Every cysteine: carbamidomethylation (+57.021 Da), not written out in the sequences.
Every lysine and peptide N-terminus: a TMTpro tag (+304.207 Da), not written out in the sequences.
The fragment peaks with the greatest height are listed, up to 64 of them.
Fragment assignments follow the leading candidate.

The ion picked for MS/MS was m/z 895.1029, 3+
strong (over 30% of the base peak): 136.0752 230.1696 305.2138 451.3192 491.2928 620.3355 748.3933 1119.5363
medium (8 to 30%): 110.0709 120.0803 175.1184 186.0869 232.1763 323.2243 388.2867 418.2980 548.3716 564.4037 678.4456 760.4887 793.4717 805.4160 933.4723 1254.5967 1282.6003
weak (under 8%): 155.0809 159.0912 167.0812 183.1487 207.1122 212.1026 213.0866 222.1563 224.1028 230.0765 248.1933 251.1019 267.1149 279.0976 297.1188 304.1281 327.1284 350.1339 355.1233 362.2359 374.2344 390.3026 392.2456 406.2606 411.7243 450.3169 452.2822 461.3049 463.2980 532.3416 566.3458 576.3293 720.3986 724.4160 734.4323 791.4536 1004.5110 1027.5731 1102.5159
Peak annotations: y1 +K (451.32), y2 +I (564.40), y3 +N (678.45), y4 +D (793.47), y6 +SF (1027.57), b1 +W (491.29), b2 +E (620.34), b3 +Q (748.39), b4 +G (805.42), b5 +Q (933.47), b6 +A (1004.51), b7 +D (1119.54), b8 +Y (1282.60), b7-NH3 (1102.52), a1 (463.30), a3 (720.40), int. QG (186.09), int. DN (230.08), int. DY-CO (251.10), int. DY (279.10), int. ADY (350.13), immonium F (120.08), immonium Y (136.08), immonium W (159.09), intact tag (305.21)
ID: WEQGQADYMGADSFDNIK (99%)
Calculated mass: 2682.2881 Da
Precursor error: -0.5 ppm
Share of listed intensity explained: 69%
Backbone bonds with an ion: 13 of 17
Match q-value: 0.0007
Source protein: Glycogenin-1 (Gyg1, Q9R062)
Location: 308-325
Species: Mus musculus
Neutral mass: 2682.287 Da
Order not fixed by the main ion series: M9-D12, S13-F14

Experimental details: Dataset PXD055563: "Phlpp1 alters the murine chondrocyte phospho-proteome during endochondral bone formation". The sample was sourced from Mus musculus. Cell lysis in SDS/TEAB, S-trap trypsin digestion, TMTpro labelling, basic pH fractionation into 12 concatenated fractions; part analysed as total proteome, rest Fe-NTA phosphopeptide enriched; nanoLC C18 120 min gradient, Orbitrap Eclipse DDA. Protease: trypsin.